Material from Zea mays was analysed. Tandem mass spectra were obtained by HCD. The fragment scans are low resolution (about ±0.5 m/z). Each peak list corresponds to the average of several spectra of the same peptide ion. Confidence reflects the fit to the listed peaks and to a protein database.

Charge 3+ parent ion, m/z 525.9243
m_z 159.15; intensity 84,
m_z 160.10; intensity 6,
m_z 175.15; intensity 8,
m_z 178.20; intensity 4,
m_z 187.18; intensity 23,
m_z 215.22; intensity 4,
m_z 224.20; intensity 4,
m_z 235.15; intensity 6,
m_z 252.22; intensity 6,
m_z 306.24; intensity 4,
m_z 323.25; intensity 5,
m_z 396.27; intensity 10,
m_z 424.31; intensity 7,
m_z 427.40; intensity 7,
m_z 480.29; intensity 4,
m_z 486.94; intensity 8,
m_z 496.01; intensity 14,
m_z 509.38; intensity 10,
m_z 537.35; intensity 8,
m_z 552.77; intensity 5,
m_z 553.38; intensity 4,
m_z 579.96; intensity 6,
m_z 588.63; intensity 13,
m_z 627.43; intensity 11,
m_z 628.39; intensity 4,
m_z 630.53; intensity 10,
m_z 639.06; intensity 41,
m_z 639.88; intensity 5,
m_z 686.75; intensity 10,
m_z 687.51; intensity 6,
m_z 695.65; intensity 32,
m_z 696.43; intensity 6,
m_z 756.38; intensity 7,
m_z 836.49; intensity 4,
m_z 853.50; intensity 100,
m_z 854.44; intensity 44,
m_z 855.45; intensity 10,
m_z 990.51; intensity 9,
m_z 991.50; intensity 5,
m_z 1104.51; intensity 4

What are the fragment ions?
175.15 is y1+ +R, 306.24 is y2+ +M, 480.29 is y4+ +SS, 627.43 is y5+ +F, 756.38 is y6+ +E, 853.50 is y7+ +P, 427.40 is y7++, 990.51 is y8+ +H, 496.01 is y8++, 1104.51 is y9+ +N, 552.77 is y9++, 588.63 is y10++ +A, 639.06 is y11++ +T, 695.65 is y12++ +I, 187.18 is b2+ +SV, 836.49 is y7-NH3+, 486.94 is y8-H2O++, 159.15 is a2+, 686.75 is y12-H2O++ or y12-NH3++, 628.39 is y5+ iso1, 854.44 is y7+ iso1, 991.50 is y8+ iso1

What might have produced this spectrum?
SVITANHPEFSSMR
Conf.: firm
Also possible: none

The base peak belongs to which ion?
That peak, m/z 853.50, is y7+: the last 7 residues (PEFSSMR), charge 1+.

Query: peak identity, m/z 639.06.
m/z 639.06 is identified as y11++, representing the last 11 residues (TANHPEFSSMR), charge 2+.